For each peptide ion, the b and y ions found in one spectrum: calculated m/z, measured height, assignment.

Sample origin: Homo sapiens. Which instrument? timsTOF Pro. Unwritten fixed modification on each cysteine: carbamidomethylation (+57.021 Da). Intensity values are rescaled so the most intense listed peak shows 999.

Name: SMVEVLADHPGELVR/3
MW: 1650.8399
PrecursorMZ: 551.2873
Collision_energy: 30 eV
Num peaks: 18
318.148 219 b3
387.271 360 y3
404.227 462 y7++
447.191 331 b4
461.741 238 y8++
497.259 560 y9++
546.259 299 b5
553.801 639 y10++
573.336 560 y5
603.336 210 y11++
659.343 47 b6
667.857 630 y12++
670.388 999 y6
717.391 425 y13++
807.447 313 y7
922.474 233 y8
993.511 261 y9
1106.595 229 y10

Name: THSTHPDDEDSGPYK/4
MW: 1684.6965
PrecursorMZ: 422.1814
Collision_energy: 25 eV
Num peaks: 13
239.114 637 b2
310.176 680 y2
326.146 500 b3
407.229 999 y3
427.194 439 b4
446.183 810 b8++
464.250 646 y4
551.282 491 y5
564.253 77 b5
568.218 913 b10++
666.309 637 y6
1020.402 655 b9
1360.565 77 y12

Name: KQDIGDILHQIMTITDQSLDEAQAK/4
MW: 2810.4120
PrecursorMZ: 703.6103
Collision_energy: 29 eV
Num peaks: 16
417.246 404 y4
510.777 968 b9++
542.293 351 b5
546.288 374 y5
574.807 762 b10++
631.349 808 b11++
657.320 351 b6
661.315 762 y6
696.869 519 b12++
747.393 839 b13++
774.399 145 y7
803.935 999 b14++
854.459 420 b15++
861.431 587 y8
911.972 442 b16++
1076.059 862 b19++

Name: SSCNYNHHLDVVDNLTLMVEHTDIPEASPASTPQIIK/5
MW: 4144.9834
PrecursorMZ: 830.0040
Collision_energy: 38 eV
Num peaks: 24
335.102 384 b3
350.224 300 y6++
477.785 999 y9++
557.230 258 b9++
598.392 673 y5
614.744 699 b10++
664.278 431 b11++
669.867 168 y13++
699.440 494 y6
713.812 725 b12++
771.326 479 b13++
786.472 400 y7
828.347 405 b14++
857.509 210 y8
863.310 273 b7
884.889 589 b15++
935.413 184 b16++
954.562 421 y9
1041.594 205 y10
1082.551 121 y20++
1139.093 358 y21++
1327.548 379 b11
1348.097 231 b23++
1404.639 184 b24++

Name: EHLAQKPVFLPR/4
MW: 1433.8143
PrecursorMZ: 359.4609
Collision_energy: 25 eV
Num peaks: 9
267.109 348 b2
272.172 999 y2
380.193 546 b3
385.256 298 y3
451.230 193 b4
532.324 646 y4
579.289 331 b5
707.383 491 b6
804.436 397 b7

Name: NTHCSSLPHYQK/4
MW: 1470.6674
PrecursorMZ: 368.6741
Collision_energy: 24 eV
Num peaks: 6
336.677 999 y5++
438.235 564 y3
480.251 545 y8++
575.294 460 y4
672.346 467 y5
687.252 493 b6

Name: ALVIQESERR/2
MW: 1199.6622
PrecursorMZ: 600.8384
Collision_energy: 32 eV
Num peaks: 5
284.197 785 b3
397.281 785 b4
460.263 999 y3
804.396 928 y6
1016.548 438 y8

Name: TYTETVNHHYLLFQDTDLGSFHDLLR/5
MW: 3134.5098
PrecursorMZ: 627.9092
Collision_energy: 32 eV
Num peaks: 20
265.118 719 b2
400.724 821 y6++
401.287 356 y3
472.751 999 y8++
516.314 500 y4
529.293 807 y9++
542.246 705 b9++
586.807 506 y10++
623.778 438 b10++
637.330 520 y11++
653.373 595 y5
680.320 349 b11++
736.862 917 b12++
800.441 342 y6
810.396 678 b13++
887.473 370 y7
944.495 691 y8
945.491 787 y16++
1039.976 62 b17++
1310.609 315 b22++

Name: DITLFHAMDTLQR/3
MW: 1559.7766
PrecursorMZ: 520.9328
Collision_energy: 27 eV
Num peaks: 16
303.178 304 y2
330.166 271 b3
416.262 309 y3
443.250 300 b4
486.240 890 y8++
517.309 471 y4
559.774 975 y9++
616.316 447 y10++
632.336 247 y5
666.840 999 y11++
763.377 380 y6
798.414 171 b7
834.414 638 y7
971.473 342 y8
1118.541 347 y9
1231.625 162 y10

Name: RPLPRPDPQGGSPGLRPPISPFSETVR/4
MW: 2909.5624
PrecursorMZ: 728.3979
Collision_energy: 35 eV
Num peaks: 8
416.743 999 b7++
464.298 450 b4
518.277 358 y9++
826.960 366 y15++
835.431 400 y7
922.463 516 y8
1040.053 891 y20++
1160.637 566 b22++